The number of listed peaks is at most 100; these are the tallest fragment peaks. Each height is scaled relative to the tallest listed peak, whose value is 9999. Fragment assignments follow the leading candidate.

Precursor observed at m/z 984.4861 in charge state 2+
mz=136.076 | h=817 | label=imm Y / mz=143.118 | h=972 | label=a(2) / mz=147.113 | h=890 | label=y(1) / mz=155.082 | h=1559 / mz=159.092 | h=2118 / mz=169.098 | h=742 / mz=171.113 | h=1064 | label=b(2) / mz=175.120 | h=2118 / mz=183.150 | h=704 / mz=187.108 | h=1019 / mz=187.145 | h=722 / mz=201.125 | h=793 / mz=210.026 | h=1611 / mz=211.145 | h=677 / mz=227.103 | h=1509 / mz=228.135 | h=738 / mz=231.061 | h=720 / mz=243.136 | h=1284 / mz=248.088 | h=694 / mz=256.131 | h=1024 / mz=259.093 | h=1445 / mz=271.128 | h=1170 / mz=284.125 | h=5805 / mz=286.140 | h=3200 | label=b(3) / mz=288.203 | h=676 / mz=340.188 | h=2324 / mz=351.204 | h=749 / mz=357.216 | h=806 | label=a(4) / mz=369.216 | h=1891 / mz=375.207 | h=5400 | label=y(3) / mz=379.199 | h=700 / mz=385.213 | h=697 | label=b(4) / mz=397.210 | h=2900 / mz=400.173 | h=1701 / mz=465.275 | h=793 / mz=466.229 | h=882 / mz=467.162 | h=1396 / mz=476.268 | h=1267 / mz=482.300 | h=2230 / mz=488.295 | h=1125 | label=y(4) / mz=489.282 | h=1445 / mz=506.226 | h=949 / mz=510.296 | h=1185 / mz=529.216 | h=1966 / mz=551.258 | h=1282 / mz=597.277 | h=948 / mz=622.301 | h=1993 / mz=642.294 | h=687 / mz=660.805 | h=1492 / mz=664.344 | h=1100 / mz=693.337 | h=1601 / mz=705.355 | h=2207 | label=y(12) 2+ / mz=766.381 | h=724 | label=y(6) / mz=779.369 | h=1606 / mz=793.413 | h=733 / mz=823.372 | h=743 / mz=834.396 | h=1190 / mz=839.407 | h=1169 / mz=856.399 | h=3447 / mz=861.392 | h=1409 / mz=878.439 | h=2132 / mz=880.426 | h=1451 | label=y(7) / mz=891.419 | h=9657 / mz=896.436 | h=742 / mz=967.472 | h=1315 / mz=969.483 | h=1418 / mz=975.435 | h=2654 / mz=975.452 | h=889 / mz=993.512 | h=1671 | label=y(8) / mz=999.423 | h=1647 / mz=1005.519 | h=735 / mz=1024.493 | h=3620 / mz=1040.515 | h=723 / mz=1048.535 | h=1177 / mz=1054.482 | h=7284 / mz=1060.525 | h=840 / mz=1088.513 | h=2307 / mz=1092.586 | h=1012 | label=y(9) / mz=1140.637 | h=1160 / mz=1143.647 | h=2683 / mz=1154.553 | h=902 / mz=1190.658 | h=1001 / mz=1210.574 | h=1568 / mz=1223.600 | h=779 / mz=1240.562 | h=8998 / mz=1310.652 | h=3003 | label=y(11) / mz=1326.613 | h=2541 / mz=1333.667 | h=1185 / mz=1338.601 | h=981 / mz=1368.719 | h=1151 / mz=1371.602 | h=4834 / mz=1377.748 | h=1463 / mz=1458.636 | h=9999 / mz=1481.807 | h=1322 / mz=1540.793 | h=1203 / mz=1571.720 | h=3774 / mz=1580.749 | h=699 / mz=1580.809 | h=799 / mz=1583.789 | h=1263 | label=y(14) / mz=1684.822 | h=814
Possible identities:
- GIDVSSVSMVINYDIPMK	90%
Calculated mass: 1966.9744 Da
Precursor error: -8.5 ppm
Bonds covered: 12 of 17
Organism: Sordaria macrospora
Measured neutral mass: 1966.958 Da
Order not fixed by the main ion series: G1-I2, S8-M9, Y13-D14, P16-M17

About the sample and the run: Organism(s): Sordaria macrospora. Conditions of this sample: material: mycelium; medium: Sordaria Westergaard's medium with 50 nM biotin and 40 mg/L arginine; time: 4 days growth; treatment: biotin boost 10 µM, 30 min; extract: biotin affinity purification (Strep-Tactin). Proteins were subjected to digestion with trypsin. Acquisition was done on Q Exactive HF. Charge deconvolution was applied to those fragments whose charge was readable.